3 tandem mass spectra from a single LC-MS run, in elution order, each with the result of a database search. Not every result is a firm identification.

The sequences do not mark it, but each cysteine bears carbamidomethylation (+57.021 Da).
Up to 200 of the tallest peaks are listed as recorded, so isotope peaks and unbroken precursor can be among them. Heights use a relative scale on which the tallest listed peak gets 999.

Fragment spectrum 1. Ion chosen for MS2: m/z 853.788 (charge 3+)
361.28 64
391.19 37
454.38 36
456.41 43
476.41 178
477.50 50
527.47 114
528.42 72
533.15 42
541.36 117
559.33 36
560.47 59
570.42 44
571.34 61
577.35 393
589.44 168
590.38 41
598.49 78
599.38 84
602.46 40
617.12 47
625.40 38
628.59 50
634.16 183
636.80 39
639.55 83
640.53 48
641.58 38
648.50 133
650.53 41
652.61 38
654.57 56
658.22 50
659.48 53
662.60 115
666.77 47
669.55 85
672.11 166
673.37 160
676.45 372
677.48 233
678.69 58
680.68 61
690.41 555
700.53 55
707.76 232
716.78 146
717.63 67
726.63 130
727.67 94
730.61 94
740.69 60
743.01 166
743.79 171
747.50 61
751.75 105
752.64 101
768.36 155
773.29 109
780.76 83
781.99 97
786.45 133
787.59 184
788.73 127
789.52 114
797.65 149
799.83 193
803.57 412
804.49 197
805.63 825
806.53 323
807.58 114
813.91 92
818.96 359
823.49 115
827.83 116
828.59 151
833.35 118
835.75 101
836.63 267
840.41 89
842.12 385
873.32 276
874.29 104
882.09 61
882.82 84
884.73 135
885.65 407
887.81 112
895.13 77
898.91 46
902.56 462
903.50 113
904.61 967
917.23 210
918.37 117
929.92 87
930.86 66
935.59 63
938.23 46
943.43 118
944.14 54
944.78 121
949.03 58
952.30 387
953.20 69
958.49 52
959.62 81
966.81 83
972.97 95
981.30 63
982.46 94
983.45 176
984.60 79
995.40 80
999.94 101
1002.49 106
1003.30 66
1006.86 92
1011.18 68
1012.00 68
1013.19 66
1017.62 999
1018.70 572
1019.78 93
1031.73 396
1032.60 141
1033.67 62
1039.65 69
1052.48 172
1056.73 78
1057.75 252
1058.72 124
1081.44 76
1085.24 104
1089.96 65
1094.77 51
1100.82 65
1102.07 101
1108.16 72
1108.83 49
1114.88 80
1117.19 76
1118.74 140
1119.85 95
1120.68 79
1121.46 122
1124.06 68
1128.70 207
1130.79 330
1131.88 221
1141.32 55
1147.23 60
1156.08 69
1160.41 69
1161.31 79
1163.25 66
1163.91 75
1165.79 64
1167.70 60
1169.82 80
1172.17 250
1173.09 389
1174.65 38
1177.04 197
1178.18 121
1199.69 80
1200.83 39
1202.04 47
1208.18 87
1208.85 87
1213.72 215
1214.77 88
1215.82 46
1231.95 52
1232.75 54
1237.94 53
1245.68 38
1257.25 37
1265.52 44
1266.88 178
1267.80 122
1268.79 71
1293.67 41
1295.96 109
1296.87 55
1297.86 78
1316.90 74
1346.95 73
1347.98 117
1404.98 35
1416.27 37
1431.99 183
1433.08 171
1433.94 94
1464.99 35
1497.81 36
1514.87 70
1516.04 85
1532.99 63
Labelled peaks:
* 527.47 = y5
* 598.49 = y6 +A
* 669.55 = y7 +A
* 726.63 = y8 +G
* 1052.48 = y23++
* 571.34 = b6
* 1128.70 = b11
* 1199.69 = b12 +A
* 1200.83 = b12 iso1
Proposed peptide: VVEGADLIFIAAGM(+15.99)GGGTGTGAAPVIAK (prob. 55%)

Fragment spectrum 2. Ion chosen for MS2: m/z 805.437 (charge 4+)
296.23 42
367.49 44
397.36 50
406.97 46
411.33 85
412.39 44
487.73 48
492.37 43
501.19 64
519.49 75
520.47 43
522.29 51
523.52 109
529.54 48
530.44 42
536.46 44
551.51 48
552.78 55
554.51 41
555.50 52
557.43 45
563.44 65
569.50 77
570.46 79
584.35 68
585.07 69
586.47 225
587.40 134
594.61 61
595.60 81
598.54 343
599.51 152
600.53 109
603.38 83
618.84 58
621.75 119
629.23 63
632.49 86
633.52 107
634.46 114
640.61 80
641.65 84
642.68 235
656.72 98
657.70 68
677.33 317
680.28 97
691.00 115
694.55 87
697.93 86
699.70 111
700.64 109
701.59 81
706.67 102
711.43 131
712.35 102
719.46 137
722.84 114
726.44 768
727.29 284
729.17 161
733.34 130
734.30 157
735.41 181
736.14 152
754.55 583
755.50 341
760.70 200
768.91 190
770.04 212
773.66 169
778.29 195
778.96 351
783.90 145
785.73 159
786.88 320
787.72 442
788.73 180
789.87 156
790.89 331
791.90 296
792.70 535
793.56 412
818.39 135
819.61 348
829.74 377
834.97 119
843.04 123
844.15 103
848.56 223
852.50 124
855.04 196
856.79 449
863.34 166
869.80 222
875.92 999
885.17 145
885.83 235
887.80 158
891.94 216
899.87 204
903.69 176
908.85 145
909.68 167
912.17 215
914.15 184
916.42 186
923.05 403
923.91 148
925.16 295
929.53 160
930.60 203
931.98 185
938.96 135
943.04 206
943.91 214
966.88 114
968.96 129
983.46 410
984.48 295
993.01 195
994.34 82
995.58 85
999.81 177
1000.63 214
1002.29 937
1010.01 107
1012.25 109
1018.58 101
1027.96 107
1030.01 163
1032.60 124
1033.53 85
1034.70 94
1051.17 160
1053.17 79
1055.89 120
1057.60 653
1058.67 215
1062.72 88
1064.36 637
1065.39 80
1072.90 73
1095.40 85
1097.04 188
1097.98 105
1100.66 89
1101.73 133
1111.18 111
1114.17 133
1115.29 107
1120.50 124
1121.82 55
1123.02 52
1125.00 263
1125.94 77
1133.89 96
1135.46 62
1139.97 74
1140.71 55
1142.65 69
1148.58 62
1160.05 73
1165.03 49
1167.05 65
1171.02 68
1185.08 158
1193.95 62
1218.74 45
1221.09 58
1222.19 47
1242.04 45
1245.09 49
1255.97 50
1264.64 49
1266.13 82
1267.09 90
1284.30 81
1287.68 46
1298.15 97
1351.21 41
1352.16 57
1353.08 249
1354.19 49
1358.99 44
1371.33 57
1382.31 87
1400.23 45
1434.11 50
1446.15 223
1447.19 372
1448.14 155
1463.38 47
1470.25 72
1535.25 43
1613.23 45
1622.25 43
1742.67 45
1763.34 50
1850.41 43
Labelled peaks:
* 586.47 = y5
* 754.55 = y14++
* 925.16 = y17++ +VIE
* 1111.18 = y21++
* 1218.74 = y23++ +TN
* 397.36 = b4
* 735.41 = b15++
* 856.79 = b17++ +IE
* 885.17 = b18++ +G
* 875.92 = y16++ or b18-H2O++
Proposed peptide: IIGIDLGTTNSVVSVIEGGQPIILENPEGQR (prob. 90%)
Elemental formula: C140H236N38O48
Bond coverage: 8 of 30
Order not shown by the fragments: I1-I4, D5-T8, T9-N10, S11-S14, I16-E17, G19-N26, P27-R31

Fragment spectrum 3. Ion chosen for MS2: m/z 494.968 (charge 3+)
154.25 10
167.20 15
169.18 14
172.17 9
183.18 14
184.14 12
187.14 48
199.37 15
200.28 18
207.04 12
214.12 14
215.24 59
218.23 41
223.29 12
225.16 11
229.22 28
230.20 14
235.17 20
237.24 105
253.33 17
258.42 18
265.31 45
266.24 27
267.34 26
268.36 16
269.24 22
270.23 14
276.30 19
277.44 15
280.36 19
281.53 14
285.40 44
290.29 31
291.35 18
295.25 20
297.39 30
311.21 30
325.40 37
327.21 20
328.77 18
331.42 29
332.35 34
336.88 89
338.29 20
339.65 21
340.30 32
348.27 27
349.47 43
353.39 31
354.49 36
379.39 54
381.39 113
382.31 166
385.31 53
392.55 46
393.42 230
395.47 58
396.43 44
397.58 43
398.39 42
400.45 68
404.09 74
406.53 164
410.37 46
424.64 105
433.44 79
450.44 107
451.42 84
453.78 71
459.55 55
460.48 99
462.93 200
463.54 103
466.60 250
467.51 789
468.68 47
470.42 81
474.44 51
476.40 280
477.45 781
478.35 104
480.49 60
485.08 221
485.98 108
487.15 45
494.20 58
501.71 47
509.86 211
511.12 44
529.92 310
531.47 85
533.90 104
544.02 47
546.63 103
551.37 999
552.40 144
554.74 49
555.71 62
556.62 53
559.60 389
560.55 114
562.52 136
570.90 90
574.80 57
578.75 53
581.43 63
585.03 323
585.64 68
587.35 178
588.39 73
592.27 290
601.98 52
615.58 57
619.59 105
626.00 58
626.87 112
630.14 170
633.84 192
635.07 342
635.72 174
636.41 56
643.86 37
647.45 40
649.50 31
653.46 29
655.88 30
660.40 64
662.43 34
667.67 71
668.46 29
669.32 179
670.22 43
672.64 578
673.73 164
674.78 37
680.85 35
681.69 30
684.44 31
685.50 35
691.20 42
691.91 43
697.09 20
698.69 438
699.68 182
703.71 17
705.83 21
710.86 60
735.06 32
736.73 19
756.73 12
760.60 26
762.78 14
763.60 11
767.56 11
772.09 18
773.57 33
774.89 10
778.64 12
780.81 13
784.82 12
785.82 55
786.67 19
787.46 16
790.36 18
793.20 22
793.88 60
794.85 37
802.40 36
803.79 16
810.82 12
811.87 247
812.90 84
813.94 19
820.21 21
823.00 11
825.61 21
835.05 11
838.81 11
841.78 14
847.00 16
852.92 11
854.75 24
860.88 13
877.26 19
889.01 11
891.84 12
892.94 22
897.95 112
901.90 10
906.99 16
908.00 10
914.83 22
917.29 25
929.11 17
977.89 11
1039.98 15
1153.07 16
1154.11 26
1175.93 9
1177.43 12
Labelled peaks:
* 331.42 = y3 +IAK
* 559.60 = y5 +NN
* 672.64 = y6 +I
* 336.88 = y6++
* 785.82 = y7 +L
* 393.42 = y7++
* 914.83 = y8 +E
* 635.07 = y11++ +LIQ
* 698.69 = b6
* 811.87 = b7 +L
* 406.53 = b7++
* 462.93 = b8++ +I
* 633.84 = b11++ +NNI
* 669.32 = b12++ +A
* 560.55 = y5 iso1
* 673.73 = y6 iso1
* 699.68 = b6 iso1
* 786.67 = y7 iso1
* 812.90 = b7 iso1
Proposed peptide: TILIQELINNIAK (prob. 90%)
Elemental formula: C67H119N17O20
Bond coverage: 8 of 12
Order not shown by the fragments: T1-I2, L3-Q5

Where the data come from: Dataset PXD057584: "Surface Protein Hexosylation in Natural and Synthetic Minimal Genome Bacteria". Species in the dataset: Mycoplasmoides genitalium G37 and Mycoplasma mycoides subsp. capri str. GM12. Sample conditions: strain: JCVI-Syn3A; material: membrane-enriched cell fraction; genotype: synthetic minimal genome; medium: SP4 medium with 3 mg/mL maltose; time: stationary phase; extract: trypsin/Lys-C digest, C18 cleanup. Cleaved with trypsin. Run on LTQ Orbitrap Velos Pro. Expect fragment mass errors of up to 0.5 m/z.